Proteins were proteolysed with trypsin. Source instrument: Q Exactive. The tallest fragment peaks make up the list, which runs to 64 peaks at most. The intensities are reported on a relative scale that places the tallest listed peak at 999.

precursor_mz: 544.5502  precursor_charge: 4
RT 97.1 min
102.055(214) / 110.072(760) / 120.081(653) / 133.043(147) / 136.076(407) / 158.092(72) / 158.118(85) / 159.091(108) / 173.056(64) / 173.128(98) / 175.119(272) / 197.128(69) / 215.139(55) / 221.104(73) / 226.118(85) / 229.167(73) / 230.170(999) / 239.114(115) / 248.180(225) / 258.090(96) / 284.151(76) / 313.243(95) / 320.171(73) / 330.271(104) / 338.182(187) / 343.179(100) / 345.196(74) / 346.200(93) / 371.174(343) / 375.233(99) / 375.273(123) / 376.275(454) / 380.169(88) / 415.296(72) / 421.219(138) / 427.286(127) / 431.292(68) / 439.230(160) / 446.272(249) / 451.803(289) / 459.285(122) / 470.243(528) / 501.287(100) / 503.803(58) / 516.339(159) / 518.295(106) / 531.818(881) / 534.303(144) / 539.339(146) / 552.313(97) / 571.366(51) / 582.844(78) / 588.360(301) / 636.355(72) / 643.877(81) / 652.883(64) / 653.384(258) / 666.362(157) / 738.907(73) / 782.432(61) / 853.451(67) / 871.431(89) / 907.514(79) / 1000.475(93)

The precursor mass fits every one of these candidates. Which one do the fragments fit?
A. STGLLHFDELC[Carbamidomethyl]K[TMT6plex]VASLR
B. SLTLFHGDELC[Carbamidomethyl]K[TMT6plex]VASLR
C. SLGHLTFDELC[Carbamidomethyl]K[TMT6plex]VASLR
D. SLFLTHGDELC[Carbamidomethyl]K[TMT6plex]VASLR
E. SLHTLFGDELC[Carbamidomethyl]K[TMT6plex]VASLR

E, sequence SLHTLFGDELC[Carbamidomethyl]K[TMT6plex]VASLR. Totals of matched b and y ions: 9 for A, 10 for B, 9 for C, 10 for D and 13 for E.

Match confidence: confident
Fragment annotation: cleaved tag 230.170 | y(7)²⁺ 531.818 | H immonium 110.072 | F immonium 120.081 | y(8)²⁺ 588.360 | y(6)²⁺ 451.803 | y(1) 175.119 | y(4) 446.272 | E immonium 102.055 | b(3) 338.182 | b(4) 439.230 | C(cam) immonium 133.043 | b(5)-H2O 534.303 | b(4)-H2O 421.219 | HT internal 239.114 | C[Carbamidomethyl]K[TMT6plex] internal 518.295 | y(3) 375.233 | a(2) 173.128 | b(5) 552.313 | b(9) 1000.475 | b(8) 871.431 | y(9)-H2O²⁺ 643.877 | HT-H2O internal 221.104 | b(3)-H2O 320.171 | y(11)²⁺ 738.907 | y(1)-NH3 158.092 | TL-H2O internal 197.128 | GD internal 173.056 | y(9)²⁺ 652.883 | TL internal 215.139